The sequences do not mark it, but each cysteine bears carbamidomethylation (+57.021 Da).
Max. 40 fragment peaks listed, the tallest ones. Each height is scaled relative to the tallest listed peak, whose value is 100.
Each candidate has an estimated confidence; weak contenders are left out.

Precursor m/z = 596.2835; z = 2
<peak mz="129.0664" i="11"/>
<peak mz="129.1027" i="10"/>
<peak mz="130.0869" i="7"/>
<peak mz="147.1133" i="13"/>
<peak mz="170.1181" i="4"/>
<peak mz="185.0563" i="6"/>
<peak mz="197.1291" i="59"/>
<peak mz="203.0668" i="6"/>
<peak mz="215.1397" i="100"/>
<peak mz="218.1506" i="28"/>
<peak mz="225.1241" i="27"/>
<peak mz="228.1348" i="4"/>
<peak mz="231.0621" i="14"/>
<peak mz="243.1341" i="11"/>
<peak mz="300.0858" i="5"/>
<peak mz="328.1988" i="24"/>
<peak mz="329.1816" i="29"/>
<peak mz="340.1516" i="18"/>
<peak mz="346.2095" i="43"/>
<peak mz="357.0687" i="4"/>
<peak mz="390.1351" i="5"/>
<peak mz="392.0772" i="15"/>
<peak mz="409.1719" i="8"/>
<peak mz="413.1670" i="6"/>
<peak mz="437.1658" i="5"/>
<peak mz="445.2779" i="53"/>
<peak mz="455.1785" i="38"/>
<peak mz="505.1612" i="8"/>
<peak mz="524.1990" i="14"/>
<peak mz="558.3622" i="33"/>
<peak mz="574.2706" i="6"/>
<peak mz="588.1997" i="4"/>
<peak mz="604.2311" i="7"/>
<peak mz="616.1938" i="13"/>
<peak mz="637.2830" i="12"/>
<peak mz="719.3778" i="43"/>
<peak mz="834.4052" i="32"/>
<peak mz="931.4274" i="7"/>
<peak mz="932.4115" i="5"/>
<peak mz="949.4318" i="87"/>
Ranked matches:
1. EIDDCLVQ(+0.98)AK, probability 99%
PTMs: deamidation on Q8
Calculated monoisotopic mass: 1190.5489 Da
Precursor mass error: +3.0 ppm
Species: Homo sapiens
Explained peaks: 129.1027 [y1-18], 130.0869 [y1-17], 147.1133 [y1], 203.0668 [internal DD-28], 215.1397 [a2], 218.1506 [y2], 225.1241 [b2-18], 231.0621 [internal DD], 243.1341 [b2], 329.1816 [y3-18], 340.1516 [b3-18], 455.1785 [b4-18], 719.3778 [y6], 834.4052 [y7], 931.4274 [y8-18], 932.4115 [y8-17], 949.4318 [y8]

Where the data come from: Sample species: Homo sapiens. Proteins were cut into peptides with trypsin. How were the ions fragmented? By HCD.